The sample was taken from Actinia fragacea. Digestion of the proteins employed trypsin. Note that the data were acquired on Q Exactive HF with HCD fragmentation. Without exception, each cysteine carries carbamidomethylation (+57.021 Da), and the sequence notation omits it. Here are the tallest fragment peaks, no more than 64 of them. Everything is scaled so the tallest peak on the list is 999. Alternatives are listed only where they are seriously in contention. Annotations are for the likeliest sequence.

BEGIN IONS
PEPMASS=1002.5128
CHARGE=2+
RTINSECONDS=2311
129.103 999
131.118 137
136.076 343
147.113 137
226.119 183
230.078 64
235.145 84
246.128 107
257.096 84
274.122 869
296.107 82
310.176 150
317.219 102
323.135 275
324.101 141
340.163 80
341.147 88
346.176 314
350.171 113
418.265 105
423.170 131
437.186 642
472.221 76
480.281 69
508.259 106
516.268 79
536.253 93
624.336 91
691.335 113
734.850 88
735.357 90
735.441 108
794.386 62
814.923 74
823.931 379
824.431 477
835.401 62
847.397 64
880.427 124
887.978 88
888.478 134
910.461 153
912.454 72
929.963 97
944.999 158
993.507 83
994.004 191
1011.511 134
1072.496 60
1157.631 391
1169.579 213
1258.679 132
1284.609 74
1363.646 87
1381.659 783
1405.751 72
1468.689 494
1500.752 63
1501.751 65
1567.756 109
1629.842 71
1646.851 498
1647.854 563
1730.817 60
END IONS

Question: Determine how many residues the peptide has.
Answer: Length: 19 residues.

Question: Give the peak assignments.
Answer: 147.11 -> y1 +K; 317.22 -> y3 +AV; 418.27 -> y4 +T; 735.44 -> y7 +GFL; 1157.63 -> y11; 1258.68 -> y12 +T; 1405.75 -> y13 +F; 1646.85 -> y16 +PGS; 823.93 -> y16(2+); 887.98 -> y17(2+) +K; 945.00 -> y18(2+) +N; 230.08 -> b2 +DN; 847.40 -> b8; 129.10 -> y1-H2O; 1629.84 -> y16-NH3; 814.92 -> y16-H2O(2+); 340.16 -> b3-H2O; 341.15 -> b3-NH3; 835.40 -> b16-H2O(2+); 993.51 -> p-H2O(2+); 994.00 -> p-NH3(2+); 346.18 -> internal FTP; 824.43 -> y16(2+)+i; 888.48 -> y17(2+)+i; 1647.85 -> y16+i

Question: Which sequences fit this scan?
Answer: DNKPGSFTPTSHGFLTAVK
Conf.: 0.99
Competing matches: none

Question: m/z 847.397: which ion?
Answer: The peak at m/z 847.397 is the ion b8, which here means the first 8 residues (DNKPGSFT), charge 1+.

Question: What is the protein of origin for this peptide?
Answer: Uncharacterized protein LOC116294986 (LOC116294986, A0A6P8HTI4, Actinia tenebrosa), residues 44 to 62.